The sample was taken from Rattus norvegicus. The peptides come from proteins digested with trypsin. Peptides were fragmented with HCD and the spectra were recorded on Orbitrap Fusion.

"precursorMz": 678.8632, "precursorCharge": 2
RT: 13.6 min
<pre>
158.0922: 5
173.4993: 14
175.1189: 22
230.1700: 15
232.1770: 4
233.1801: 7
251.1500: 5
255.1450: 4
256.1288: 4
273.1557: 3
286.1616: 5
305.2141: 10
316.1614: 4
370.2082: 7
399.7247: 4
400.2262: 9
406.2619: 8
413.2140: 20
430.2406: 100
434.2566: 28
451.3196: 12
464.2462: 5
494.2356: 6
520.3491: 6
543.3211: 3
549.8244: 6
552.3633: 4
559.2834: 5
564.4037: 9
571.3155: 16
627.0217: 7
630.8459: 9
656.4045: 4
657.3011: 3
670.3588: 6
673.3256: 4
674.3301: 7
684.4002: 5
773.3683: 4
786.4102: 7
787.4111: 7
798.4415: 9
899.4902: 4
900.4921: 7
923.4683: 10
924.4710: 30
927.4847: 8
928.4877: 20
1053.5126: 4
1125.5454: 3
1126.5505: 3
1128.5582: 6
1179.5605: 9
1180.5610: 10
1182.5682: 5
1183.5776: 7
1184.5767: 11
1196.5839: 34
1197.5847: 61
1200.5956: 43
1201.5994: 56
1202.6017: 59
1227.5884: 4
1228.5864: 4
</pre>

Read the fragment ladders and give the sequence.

For precursor m/z 678.8632 and charge 2+: neutral mass 1355.712 Da.

y ladder from the C-terminus, baseline water + proton = 19.018:
y1 175.1189: +156.1011 = R
y ion 430.2406: +255.1217 = an unresolved gap
y ion 559.2834: +129.0428 = E
y ion 673.3256: +114.0422 = N
y ion 786.4102: +113.0846 = L/I
y ion 923.4683: +137.0581 = H
Subtract the last y ion from the whole peptide (MH+): 433.25 = E with the terminal +304.21

The b ions, taken from the N-terminus, build up from a proton (1.007):
b1 434.2566: +433.2493 = E with the terminal +304.21
b2 571.3155: +137.0589 = H
b3 684.4002: +113.0847 = L/I
b4 798.4415: +114.0413 = N
b5 927.4847: +129.0432 = E

Partial sequence: (+304.21)-EHLNE[255.1217]R. Read L as L or I.

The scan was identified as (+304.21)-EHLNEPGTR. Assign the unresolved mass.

PGT accounts for the 255.1217 gap (calc. 255.122).
The whole peptide comes to 1355.712 Da, against 1355.712 measured.

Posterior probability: 0.99
Annotated peaks: y1-NH3 (158.09) | y1 (175.12) | internal-PGT (256.13) | whole tag (305.21) | y3-NH3 (316.16) | b4++ (399.72) | a1 (406.26) | y4-NH3 (413.21) | y4 (430.24) | b1 (434.26) | b5++ (464.25) | internal-HLNE (494.24) | a2 (543.32) | y5 (559.28) | b2 (571.32) | a3 (656.40) | y6 (673.33) | b3 (684.40) | y7 (786.41) | y7 isotope (787.41) | b4 (798.44) | a5 (899.49) | y8 (923.47) | b5 (927.48)